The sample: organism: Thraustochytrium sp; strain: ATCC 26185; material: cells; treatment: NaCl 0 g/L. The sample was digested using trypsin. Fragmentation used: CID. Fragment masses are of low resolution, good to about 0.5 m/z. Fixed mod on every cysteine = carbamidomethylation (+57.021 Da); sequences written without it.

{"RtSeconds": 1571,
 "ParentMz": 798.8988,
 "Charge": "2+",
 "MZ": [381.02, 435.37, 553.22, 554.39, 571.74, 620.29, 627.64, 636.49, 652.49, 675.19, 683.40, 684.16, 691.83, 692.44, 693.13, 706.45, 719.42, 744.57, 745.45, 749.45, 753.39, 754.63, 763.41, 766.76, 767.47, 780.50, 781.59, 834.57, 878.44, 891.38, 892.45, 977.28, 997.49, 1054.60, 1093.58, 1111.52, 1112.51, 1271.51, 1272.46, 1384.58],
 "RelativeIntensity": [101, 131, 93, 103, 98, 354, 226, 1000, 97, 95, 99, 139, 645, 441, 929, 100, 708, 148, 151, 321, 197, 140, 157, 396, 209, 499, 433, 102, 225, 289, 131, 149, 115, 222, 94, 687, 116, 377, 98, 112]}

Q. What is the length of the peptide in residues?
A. Length: 15 residues.

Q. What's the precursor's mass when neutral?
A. 1595.783 Da, the result of (m/z minus 1.00728) times 2.

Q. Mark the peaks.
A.
y4	435.37
y6 +GK	620.29
y7 +V	719.42
y8 +D	834.57
y9 +G	891.38
y10 +Y	1054.60
y11 +G	1111.52
y12 +C	1271.51
y12++	636.49
y13 +I	1384.58
y13++	693.13
y14++ +L	749.45
b6	706.45
b7 +G	763.41
b8 +D	878.44
y11-H2O	1093.58
b7-H2O	745.45
y9 13C	892.45
y11 13C	1112.51
y12 13C	1272.46

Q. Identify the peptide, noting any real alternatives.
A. VLICGYGDVGKGCAK
Match probability: 99%